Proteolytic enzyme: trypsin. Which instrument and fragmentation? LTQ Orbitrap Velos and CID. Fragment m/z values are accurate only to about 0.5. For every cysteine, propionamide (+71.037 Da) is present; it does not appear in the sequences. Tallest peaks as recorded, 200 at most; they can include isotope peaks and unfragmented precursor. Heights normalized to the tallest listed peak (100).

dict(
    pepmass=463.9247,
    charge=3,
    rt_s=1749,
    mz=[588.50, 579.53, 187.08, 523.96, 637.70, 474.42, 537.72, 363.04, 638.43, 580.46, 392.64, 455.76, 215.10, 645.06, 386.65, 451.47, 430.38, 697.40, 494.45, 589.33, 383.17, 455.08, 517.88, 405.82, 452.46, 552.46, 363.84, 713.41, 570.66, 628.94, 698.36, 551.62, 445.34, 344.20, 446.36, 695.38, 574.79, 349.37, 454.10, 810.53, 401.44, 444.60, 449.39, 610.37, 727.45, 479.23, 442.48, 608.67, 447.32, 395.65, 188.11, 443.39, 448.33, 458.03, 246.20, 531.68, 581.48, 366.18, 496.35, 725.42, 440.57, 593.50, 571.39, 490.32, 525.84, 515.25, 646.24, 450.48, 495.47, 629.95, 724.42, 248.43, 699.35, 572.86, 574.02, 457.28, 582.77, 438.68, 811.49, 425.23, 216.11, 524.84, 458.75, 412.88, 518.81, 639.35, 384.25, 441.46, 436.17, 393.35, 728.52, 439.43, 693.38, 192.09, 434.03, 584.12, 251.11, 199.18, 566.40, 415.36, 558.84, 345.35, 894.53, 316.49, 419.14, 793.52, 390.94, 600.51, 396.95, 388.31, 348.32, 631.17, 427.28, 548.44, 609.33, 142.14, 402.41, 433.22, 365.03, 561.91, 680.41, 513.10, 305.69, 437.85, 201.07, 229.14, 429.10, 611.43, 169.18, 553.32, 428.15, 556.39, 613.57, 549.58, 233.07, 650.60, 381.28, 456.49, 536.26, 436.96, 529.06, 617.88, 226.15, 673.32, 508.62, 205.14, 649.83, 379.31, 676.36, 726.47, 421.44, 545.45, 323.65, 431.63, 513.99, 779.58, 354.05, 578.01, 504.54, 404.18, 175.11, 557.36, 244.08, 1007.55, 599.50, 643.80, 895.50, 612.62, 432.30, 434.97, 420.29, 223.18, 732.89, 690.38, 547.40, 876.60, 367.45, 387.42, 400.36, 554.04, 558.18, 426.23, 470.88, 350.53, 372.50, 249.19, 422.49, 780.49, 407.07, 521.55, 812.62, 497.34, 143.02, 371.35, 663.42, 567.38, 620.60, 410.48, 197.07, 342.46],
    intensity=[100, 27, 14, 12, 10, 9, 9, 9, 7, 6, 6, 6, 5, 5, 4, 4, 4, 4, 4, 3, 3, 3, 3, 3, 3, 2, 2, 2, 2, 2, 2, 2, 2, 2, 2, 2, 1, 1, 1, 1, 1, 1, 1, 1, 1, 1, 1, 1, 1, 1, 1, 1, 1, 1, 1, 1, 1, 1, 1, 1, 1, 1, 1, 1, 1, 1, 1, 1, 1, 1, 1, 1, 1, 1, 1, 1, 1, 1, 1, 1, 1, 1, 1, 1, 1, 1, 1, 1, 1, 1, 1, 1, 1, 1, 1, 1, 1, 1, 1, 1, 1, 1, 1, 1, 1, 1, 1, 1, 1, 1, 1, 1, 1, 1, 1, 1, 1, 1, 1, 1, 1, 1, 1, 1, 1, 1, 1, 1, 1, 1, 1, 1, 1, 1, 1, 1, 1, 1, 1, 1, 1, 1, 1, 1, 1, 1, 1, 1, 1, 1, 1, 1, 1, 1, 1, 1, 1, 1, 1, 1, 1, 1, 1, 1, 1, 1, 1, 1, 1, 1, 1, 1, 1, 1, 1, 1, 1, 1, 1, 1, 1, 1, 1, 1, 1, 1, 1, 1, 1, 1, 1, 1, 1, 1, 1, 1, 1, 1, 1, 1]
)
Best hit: TIEVHLSNIHAR (99%)
Mods: none; Calculated monoisotopic mass: 1388.7524 Da; Intensity explained: 52%; Backbone bonds with an ion: 7 of 11; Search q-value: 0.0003; Order not shown by the fragments: S7-I9, H10-R12
Annotation: 187.08 is a2, 215.10 is b2, 383.17 is y3, 384.25 is y3 M+1, 392.64 is y10(3+), 405.82 is y7(2+), 430.38 is y11(3+), 474.42 is y8(2+), 523.96 is y9(2+), 579.53 is y10-H2O(2+), 588.50 is y10(2+), 645.06 is y11(2+), 697.40 is y6, 698.36 is y6 M+1